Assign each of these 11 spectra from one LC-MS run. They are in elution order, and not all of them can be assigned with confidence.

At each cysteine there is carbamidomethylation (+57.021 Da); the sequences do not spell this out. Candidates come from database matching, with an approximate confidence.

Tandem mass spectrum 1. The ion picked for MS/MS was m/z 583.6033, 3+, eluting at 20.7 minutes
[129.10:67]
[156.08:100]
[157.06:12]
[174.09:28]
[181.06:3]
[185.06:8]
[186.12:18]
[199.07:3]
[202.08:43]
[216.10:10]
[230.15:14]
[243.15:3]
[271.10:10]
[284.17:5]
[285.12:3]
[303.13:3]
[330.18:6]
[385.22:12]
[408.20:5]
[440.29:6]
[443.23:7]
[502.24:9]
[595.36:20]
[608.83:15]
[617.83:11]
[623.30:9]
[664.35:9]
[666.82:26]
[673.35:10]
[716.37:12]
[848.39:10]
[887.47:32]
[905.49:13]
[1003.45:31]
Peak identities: 156.08 y1, 202.08 b2, 1003.45 y9, 174.09 a2, 666.82 y13 2+, 595.36 y5, 186.12 int. GK, 230.15 int. TK, 905.49 y9-H3PO4, 385.22 y3, 617.83 y13-H3PO4 2+, 216.10 int. SQ, 271.10 b3-H2O, 623.30 y12 2+, 502.24 y9 2+, 185.06 b2-NH3, 330.18 int. SGGK, 440.29 int. PITK, 284.17 y2, 303.13 int. SSQ, 243.15 int. GGK, 285.12 int. SSQ-H2O
Best hit: NSSQSGGKPGSS[Phospho]PITKH - probable; else NSSQSGGKPGS[Phospho]SPITKH - unlikely
Theoretical neutral mass: 1747.7890 Da | Intensity explained: 68% | Protein's organism: Homo sapiens | Residues whose order the peaks leave open: N1-S2, S3-Q4, G6-K8, P9-S12, P13-I14

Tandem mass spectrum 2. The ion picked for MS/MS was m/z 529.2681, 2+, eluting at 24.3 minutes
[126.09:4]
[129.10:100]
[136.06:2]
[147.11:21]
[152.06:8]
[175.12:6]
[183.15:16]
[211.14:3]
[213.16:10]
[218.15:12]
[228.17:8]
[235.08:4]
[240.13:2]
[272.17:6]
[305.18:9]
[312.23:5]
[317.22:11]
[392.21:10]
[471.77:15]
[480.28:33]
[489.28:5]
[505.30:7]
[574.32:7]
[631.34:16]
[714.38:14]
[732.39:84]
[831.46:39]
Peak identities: 129.10 y1-H2O, 732.39 y8-H3PO4, 831.46 y9-H3PO4, 480.28 precursor-H3PO4 2+, 147.11 y1, 631.34 y7-H3PO4, 218.15 y2, 392.21 y4, 305.18 y3, 228.17 b2, 505.30 y5, 574.32 y6-H3PO4, 211.14 b2-NH3
Best hit: KVTGS[Phospho]LSSAK - probable
Theoretical neutral mass: 1056.5216 Da | Intensity explained: 76% | Protein's organism: Homo sapiens | Residues whose order the peaks leave open: K1-V2, T3-S5

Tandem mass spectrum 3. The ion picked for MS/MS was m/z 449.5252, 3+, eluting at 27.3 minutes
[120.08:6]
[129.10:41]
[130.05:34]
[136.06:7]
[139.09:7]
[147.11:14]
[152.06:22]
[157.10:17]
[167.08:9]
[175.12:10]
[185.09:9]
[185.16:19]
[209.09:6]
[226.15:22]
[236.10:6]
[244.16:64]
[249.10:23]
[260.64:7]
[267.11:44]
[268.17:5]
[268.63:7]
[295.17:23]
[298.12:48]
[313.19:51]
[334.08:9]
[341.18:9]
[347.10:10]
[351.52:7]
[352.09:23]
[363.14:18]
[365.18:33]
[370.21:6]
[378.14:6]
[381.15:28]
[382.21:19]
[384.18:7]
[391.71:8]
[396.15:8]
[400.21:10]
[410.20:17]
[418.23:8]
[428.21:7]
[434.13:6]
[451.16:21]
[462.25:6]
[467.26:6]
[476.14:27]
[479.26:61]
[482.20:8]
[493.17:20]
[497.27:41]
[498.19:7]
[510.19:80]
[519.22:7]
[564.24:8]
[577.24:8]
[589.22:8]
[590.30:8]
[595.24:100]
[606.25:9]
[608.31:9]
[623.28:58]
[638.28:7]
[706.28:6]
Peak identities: 595.24 y5, 510.19 b4, 244.16 y2, 623.28 b5, 313.19 y3-H3PO4, 298.12 y5 2+, 267.11 int. EH, 129.10 y1-H2O, 497.27 y5-H3PO4, 381.15 b3, 352.09 int. PSS[Phospho], 249.10 int. EH-H2O, 226.15 y2-H2O, 493.17 b4-NH3, 363.14 b3-H2O, 157.10 y3-H3PO4 2+, 147.11 y1, 400.21 y4-H3PO4, 167.08 int. PS-H2O, 185.09 int. PS, 606.25 b5-NH3, 334.08 int. PSS[Phospho]-H2O, 396.15 int. EHE, 577.24 y5-H2O, 498.19 y4, 706.28 y6-H2O, 378.14 int. EHE-H2O
Best hit: NEHELEPSS[Phospho]PK - confident
Theoretical neutral mass: 1345.5551 Da | Intensity explained: 62% | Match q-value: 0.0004 | Protein's organism: Homo sapiens | Residues whose order the peaks leave open: N1-H3, S8-S9

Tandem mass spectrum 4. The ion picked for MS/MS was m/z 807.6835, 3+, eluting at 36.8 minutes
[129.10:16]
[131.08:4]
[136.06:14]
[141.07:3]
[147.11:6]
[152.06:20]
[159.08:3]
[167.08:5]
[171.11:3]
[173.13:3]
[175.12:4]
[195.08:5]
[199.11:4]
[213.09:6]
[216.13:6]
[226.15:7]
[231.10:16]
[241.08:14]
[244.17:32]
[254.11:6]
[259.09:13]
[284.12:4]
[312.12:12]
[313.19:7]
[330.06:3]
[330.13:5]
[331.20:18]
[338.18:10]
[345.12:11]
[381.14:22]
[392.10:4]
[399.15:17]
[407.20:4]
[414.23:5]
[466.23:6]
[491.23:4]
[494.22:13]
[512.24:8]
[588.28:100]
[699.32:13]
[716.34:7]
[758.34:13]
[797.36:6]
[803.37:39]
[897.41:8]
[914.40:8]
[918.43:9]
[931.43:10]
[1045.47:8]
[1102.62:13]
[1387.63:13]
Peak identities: 588.28 y5, 803.37 y7, 244.17 y2, 331.20 y3, 399.15 b4-H2O, 231.10 a2, 129.10 y1-H2O, 241.08 b2-H2O, 1387.63 y13, 259.09 b2, 699.32 y6-NH3, 312.12 b3-H2O, 345.12 int. PCS, 931.43 y8, 338.18 int. LSH, 512.24 b5-H2O, 1045.47 y9, 897.41 y17-H3PO4 2+, 914.40 y8-NH3, 716.34 y6, 226.15 y2-H2O, 313.19 y3-H2O, 797.36 y15-H3PO4 2+, 147.11 y1, 330.13 b3, 491.23 y4, 131.08 int. AS-CO, 392.10 int. SHS[Phospho], 159.08 int. AS, 141.07 int. AS-H2O
Best hit: EEASLLSHS[Phospho]PGTSNQSQPCSPK - probable
Theoretical neutral mass: 2420.0315 Da | Intensity explained: 72% | Protein's organism: Homo sapiens | Residues whose order the peaks leave open: S4-S9, P10-S13

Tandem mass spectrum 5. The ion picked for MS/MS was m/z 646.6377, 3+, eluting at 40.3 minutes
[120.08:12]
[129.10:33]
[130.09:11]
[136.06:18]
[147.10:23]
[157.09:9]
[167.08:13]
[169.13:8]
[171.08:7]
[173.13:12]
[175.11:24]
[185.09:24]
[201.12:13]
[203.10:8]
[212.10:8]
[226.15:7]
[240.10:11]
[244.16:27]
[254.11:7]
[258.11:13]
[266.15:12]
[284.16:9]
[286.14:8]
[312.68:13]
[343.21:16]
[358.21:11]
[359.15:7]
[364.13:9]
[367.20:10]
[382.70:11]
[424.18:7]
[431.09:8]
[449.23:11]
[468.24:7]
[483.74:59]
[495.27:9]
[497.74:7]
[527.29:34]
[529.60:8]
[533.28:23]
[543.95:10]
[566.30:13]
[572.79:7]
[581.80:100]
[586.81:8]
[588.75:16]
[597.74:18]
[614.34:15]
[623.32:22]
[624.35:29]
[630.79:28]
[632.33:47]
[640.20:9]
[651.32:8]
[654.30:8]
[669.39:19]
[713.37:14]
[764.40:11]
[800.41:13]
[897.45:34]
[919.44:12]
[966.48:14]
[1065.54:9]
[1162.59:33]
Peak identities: 581.80 y11-H3PO4 2+, 483.74 y9-H3PO4 2+, 632.33 y12-H3PO4 2+, 897.45 y8, 1162.59 y11-H3PO4, 630.79 y11 2+, 244.16 y2, 185.09 int. PS, 175.11 int. TT-CO, 533.28 y10-H3PO4 2+, 713.37 y6, 966.48 y9-H3PO4, 167.08 int. PS-H2O, 201.12 int. TV, 566.30 y5, 800.41 y7, 258.11 b3-H2O, 173.13 int. TV-CO, 120.08 immonium F, 130.09 y1-NH3, 449.23 y8 2+, 358.21 y3, 1065.54 y10-H3PO4, 364.13 int. PVS[Phospho], 495.27 y4, 654.30 int. PSFAHN, 212.10 int. NP, 203.10 int. TT, 359.15 b4-H2O, 226.15 y2-H2O
Best hit: SSTTTVTPVS[Phospho]PSFAHNPK - confident
Theoretical neutral mass: 1936.8932 Da | Intensity explained: 58% | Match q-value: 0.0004 | Protein's organism: Homo sapiens | Residues whose order the peaks leave open: S1-T7, P8-S10, P17-K18

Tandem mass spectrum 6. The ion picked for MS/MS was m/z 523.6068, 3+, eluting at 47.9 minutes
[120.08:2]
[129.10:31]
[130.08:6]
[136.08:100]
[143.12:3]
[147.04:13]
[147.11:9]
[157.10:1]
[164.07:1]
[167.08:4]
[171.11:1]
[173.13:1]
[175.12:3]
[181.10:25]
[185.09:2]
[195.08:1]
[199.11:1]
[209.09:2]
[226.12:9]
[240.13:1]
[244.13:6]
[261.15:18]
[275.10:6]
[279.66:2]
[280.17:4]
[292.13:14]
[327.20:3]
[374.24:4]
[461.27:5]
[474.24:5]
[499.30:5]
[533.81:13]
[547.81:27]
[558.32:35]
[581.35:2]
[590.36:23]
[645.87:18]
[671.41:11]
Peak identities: 136.08 immonium Y, 558.32 y5, 129.10 y1-H2O, 181.10 int. PT-H2O, 590.36 y11-H3PO4 2+, 261.15 y2, 292.13 b2, 533.81 y10-H3PO4 2+, 671.41 y6, 147.11 y1, 275.10 b2-NH3, 244.13 y2-NH3, 130.08 y1-NH3, 499.30 y9 2+, 461.27 y4, 474.24 b4-H3PO4, 167.08 int. PS-H2O, 374.24 y3, 327.20 y6-H2O 2+, 279.66 y5 2+, 185.09 int. PS, 199.11 int. PT, 157.10 int. PS-CO, 171.11 int. PT-CO
Best hit: YQLS[Phospho]PTKLPSINK - confident
Theoretical neutral mass: 1567.8011 Da | Intensity explained: 79% | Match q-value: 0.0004 | Protein's organism: Homo sapiens | Residues whose order the peaks leave open: Y1-Q2, L3-S4, P5-K7

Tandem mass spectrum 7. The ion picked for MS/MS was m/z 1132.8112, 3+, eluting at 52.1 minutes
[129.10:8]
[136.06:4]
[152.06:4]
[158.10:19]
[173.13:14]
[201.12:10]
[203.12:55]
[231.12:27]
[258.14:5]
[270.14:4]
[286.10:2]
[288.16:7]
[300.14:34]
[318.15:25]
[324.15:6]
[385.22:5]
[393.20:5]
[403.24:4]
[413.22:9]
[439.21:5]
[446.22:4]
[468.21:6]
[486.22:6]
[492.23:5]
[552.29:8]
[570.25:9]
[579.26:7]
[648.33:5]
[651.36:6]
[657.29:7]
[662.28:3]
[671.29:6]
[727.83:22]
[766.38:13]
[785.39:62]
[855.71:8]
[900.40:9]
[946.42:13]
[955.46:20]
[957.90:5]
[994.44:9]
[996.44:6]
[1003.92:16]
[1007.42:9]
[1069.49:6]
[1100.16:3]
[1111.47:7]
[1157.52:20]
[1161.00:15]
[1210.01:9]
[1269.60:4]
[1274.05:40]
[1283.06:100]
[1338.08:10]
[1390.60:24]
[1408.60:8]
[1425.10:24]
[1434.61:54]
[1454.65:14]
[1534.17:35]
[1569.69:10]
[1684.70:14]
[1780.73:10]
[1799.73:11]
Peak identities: 1283.06 y22-H3PO4 2+, 785.39 y6, 203.12 a2, 1434.61 y25-H3PO4 2+, 300.14 b3-H2O, 231.12 b2, 318.15 b3, 727.83 y12-H3PO4 2+, 1157.52 y9, 1161.00 y20-H3PO4 2+, 173.13 int. SI-CO, 1684.70 y14-H3PO4, 1454.65 y12-H3PO4, 1799.73 y15-H3PO4, 1569.69 y13-H3PO4, 201.12 int. SI, 570.25 y9-H2O 2+, 1007.42 y17-H3PO4 2+, 413.22 b4-H2O, 129.10 y1-H2O, 552.29 int. PFGHL, 288.16 int. SIS, 579.26 y9 2+, 651.36 int. PFGHLV, 671.29 y11-H3PO4 2+, 393.20 y6 2+, 439.21 int. PFGH, 258.14 y2-H2O, 492.23 y4, 648.33 y5, 270.14 int. SIS-H2O, 1100.16 precursor-H3PO4 3+
Best hit: MVSISSEPFGHLVDDDDIS[Phospho]DQEDHRSEEK - confident
Theoretical neutral mass: 3395.4137 Da | Intensity explained: 63% | Protein's organism: Homo sapiens | Residues whose order the peaks leave open: M1-V2, I4-D20, Q21-D23, S26-K29

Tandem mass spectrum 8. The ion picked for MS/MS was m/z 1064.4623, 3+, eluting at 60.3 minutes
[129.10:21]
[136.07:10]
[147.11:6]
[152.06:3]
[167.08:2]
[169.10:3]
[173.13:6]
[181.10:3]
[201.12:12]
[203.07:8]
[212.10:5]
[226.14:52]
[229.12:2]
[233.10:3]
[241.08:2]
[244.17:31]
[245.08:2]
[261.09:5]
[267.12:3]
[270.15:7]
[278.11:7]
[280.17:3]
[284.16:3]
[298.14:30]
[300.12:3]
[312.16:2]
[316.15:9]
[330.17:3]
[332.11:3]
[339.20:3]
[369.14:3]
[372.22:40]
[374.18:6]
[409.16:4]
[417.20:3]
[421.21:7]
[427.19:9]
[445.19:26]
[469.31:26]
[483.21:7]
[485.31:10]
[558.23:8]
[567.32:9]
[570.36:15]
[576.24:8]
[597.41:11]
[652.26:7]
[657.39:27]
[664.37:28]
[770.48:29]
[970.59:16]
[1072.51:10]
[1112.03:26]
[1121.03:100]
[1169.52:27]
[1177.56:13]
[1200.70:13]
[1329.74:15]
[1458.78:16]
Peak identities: 1121.03 y21-H3PO4 2+, 244.17 y2, 298.14 b3-H2O, 770.48 y7, 657.39 y6, 445.19 b4, 469.31 y4, 129.10 y1-H2O, 1458.78 y13, 970.59 y9, 1329.74 y12, 570.36 y5, 1200.70 y11, 201.12 int. SL, 1072.51 y20-H3PO4 2+, 316.15 b3, 427.19 b4-H2O, 576.24 b5, 203.07 b2, 558.23 b5-H2O, 278.11 int. YN, 173.13 int. SL-CO, 374.18 int. LEM, 147.11 y1, 212.10 int. NP, 261.09 int. EM, 233.10 int. EM-CO, 417.20 a4, 330.17 int. SLE, 312.16 int. SLE-H2O
Best hit: DSLEMYNPS[Phospho]DSGPEMEETESILSTPKPK - possible; else DSLEMYNPSDS[Phospho]GPEMEETESILSTPKPK - possible
Protein's organism: Homo sapiens

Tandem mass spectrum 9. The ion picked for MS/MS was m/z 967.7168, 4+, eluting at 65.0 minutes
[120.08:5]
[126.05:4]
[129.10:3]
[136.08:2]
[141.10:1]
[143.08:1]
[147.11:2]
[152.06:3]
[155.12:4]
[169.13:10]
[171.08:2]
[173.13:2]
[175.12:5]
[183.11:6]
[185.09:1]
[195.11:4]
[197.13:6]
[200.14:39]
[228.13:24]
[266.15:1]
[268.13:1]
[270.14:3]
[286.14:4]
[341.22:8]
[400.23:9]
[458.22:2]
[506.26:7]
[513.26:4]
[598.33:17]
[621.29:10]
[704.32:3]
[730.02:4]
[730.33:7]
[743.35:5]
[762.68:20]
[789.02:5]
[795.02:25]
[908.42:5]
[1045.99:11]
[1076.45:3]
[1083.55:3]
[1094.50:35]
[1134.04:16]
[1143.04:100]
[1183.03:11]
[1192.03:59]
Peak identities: 1143.04 y21-H3PO4 2+, 1192.03 y21 2+, 200.14 a2, 795.02 y21 3+, 228.13 b2, 762.68 y20 3+, 598.33 y5, 1045.99 y19-H3PO4 2+, 1183.03 y21-H2O 2+, 169.13 int. PV-CO, 621.29 int. PPPVDD, 400.23 y3, 341.22 b3, 506.26 int. PPPVD, 197.13 int. PV, 175.12 y1, 513.26 b5, 195.11 int. PP, 286.14 int. IGD, 1076.45 y9
Best hit: NIIGDISTSTVSTPVPPPVDDTWLQSASSHS[Phospho]PTPQR - possible; else NIIGDISTSTVSTPVPPPVDDTWLQSASS[Phospho]HSPTPQR - unlikely; else NIIGDISTSTVSTPVPPPVDDTWLQSAS[Phospho]SHSPTPQR - unlikely
Protein's organism: Homo sapiens

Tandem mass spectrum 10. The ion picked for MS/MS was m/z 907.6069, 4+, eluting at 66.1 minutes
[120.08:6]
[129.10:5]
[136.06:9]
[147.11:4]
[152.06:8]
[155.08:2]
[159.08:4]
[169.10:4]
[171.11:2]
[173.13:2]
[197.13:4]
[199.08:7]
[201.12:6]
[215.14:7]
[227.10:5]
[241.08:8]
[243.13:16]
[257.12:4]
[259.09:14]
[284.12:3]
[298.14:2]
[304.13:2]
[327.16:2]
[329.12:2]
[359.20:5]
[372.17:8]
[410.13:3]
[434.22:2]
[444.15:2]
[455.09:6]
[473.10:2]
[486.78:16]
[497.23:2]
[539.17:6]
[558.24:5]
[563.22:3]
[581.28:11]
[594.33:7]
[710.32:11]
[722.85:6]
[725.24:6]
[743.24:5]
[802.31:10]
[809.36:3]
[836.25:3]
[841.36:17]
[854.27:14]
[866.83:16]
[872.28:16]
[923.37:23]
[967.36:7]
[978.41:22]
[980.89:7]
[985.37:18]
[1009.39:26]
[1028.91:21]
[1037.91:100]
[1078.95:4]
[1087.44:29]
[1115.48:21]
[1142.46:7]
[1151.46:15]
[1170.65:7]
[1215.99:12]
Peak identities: 1037.91 y17 2+, 1087.44 y18 2+, 1009.39 y16 2+, 923.37 y14 2+, 978.41 y7, 1028.91 y17-H2O 2+, 1115.48 y8, 985.37 b9-H3PO4, 841.36 y6, 872.28 b8-H3PO4, 243.13 int. EI, 866.83 y13 2+, 259.09 int. EE, 710.32 y5, 581.28 y4, 802.31 y12 2+, 372.17 int. EEI, 241.08 int. EE-H2O, 215.14 int. EI-CO, 980.89 y15 2+, 120.08 immonium F, 558.24 y8 2+, 743.24 b7-H3PO4, 434.22 y3
Best hit: EDNS[Phospho]EGEEILEEVGGDLEEEDDHHMEFCRV - confident
Theoretical neutral mass: 3626.3974 Da | Intensity explained: 66% | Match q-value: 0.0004 | Protein's organism: Homo sapiens | Residues whose order the peaks leave open: E1-E12, E19-D22, C28-V30

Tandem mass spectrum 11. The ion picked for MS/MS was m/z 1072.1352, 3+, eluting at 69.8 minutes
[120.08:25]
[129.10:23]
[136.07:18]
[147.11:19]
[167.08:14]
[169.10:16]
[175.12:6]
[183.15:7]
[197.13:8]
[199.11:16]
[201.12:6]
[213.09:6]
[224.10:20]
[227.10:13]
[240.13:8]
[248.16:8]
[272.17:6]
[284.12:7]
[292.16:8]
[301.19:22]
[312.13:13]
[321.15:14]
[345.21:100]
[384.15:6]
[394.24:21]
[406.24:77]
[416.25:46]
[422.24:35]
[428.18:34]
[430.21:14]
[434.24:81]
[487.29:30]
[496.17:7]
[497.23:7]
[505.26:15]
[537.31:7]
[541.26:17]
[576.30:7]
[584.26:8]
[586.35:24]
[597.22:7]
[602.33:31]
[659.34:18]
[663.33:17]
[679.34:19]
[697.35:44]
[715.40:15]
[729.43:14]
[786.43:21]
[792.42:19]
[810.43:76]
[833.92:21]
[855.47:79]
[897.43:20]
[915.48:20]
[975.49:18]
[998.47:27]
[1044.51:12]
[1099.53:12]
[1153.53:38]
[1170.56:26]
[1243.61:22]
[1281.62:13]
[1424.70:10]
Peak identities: 345.21 y3, 434.24 b5-H3PO4, 855.47 b10-H3PO4, 416.25 y4, 422.24 int. PAGPV, 428.18 int. PSQD, 602.33 b7-H3PO4, 487.29 y5, 586.35 y6, 129.10 y1-H2O, 786.43 y8, 915.48 y9, 224.10 b3-H3PO4, 147.11 y1, 659.34 b8-H3PO4, 541.26 int. PSQDI, 715.40 y7, 321.15 b4-H3PO4, 1044.51 y10, 240.13 int. AAP, 248.16 y2
Best hit: GS[Phospho]PPLPAGPVPSQDITLS[Phospho]S[Phospho]EEEAEVAAPTK - unlikely; else GS[Phospho]PPLPAGPVPSQDIT[Phospho]LS[Phospho]SEEEAEVAAPTK - unlikely; else GS[Phospho]PPLPAGPVPSQDIT[Phospho]LSS[Phospho]EEEAEVAAPTK - unlikely; else GS[Phospho]PPLPAGPVPS[Phospho]QDITLS[Phospho]SEEEAEVAAPTK - unlikely
Protein's organism: Homo sapiens

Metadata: Derived from Homo sapiens. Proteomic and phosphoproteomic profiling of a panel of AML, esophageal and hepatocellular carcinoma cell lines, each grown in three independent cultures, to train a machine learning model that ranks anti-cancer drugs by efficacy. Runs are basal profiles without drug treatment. Sample details: material: cancer cell line. Digestion of the proteins employed trypsin. The measurements were made on Q Exactive Plus.